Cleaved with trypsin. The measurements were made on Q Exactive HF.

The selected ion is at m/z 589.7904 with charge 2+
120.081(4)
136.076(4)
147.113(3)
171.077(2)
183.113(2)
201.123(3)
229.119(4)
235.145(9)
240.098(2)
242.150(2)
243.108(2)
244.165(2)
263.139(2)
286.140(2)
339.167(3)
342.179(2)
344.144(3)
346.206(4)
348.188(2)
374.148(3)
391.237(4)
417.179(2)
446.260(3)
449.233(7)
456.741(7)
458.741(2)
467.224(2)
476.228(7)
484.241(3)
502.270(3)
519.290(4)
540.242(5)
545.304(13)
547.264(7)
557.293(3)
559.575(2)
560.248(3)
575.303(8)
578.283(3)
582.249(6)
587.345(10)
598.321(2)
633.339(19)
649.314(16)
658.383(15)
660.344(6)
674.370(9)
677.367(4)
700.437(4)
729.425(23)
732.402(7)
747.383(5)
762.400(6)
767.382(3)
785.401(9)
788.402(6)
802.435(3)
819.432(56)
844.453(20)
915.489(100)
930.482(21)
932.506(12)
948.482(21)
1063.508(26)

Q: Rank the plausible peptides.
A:
#1 DMIGIAETGSGK	99%

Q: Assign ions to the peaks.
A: 915.489 is y10-NH3+, 819.432 is y9+, 649.314 is y7+, 932.506 is y10+, 449.233 is y5+, 762.400 is y8+, 578.283 is y6+, 147.113 is y1+, 348.188 is y4+, 417.179 is b4+, 242.150 is internal GIA
Probably mixed in: LDESVNQMIK, charge 2, m/z 588.81; its peaks: 229.119 is b2+, 391.237 is y3+, 633.339 is y5+, 948.482 is y8+, 1063.508 is y9+